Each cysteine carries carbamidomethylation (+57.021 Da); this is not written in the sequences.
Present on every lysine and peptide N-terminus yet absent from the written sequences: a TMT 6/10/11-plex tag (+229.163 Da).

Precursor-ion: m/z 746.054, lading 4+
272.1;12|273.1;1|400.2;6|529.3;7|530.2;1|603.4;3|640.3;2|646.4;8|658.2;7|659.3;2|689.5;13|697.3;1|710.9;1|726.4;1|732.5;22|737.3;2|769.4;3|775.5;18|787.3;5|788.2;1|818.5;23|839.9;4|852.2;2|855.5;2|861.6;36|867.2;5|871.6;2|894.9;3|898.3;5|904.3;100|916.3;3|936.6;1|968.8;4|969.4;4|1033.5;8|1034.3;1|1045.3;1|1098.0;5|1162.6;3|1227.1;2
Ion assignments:
272.1  y2
400.2  y3
529.3  y4
658.2  y5
787.3  y6
916.3  y7
839.9  b11^2
968.8  b13^2
689.5  b14^3
1098.0  b15^2
732.5  b15^3
818.5  b17^3
861.6  b18^3
769.4  y6-H2O
646.4  b8^2 or b13^3
775.5  b10^2 or b16^3
904.3  b12^2 or b19^3
530.2  y4 iso1
659.3  y5 iso1
788.2  y6 iso1
Best hit: VHDRS(ph)EEEEEEEEEEEEEQPR - 0.99
Calculated monoisotopic mass: 2980.1934 Da
Cleavages seen: 8 of 20
Observed mass: 2980.187 Da
Order taken from the database: V1-E11, P20-R21

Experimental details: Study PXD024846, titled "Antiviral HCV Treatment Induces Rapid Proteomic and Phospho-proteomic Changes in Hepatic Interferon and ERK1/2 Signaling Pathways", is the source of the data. The sample comes from Homo sapiens. Sample details: material: liver biopsy; clinical group: chronic hepatitis C virus infection; treatment: before and after direct-acting antiviral therapy mixed in TMT plex. Measured on Orbitrap Fusion. MS2 resolution: low (0.5 m/z tolerance).